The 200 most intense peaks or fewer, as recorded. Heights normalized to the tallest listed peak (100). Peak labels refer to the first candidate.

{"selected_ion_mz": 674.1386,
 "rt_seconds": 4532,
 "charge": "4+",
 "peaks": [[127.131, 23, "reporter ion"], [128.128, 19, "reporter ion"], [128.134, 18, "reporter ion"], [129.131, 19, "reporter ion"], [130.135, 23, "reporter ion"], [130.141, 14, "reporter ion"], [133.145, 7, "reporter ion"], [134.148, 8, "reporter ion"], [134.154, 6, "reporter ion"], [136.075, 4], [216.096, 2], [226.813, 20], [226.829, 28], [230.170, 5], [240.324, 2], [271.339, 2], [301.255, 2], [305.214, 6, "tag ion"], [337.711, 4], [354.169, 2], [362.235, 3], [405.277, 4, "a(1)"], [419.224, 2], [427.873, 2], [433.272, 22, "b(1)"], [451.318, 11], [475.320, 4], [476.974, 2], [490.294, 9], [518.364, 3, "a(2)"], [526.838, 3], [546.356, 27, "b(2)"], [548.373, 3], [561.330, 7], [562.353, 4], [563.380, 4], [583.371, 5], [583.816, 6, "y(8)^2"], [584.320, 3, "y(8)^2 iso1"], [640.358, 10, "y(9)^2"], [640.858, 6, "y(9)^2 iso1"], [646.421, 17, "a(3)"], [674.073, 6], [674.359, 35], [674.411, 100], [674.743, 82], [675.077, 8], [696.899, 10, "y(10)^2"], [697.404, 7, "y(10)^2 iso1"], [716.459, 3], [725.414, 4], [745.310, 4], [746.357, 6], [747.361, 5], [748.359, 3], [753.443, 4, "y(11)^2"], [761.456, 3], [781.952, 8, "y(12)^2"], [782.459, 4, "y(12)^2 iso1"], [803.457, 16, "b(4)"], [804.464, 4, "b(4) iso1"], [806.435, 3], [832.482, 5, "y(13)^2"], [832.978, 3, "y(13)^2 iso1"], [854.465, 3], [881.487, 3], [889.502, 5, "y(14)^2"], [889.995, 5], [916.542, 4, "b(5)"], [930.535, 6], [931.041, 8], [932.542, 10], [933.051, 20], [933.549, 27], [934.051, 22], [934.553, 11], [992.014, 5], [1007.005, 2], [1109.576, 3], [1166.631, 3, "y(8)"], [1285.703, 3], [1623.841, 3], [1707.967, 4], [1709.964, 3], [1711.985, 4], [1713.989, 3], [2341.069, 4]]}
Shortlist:
- (tmtpro)-QIQEINTGILIANGADMK(tmtpro)R, 99%
Molecular formula: C104[13C]14H203N29[15N]4O35S; Monoisotopic mass: 2692.5191 Da; Mass error: +2.3 ppm; Cleavages seen: 10 of 18; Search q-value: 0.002; Residues whose order the peaks leave open: Q3-E4, A12-R19

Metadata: Protein cleavage by trypsin. Mass spectrometer used: Orbitrap Fusion Lumos.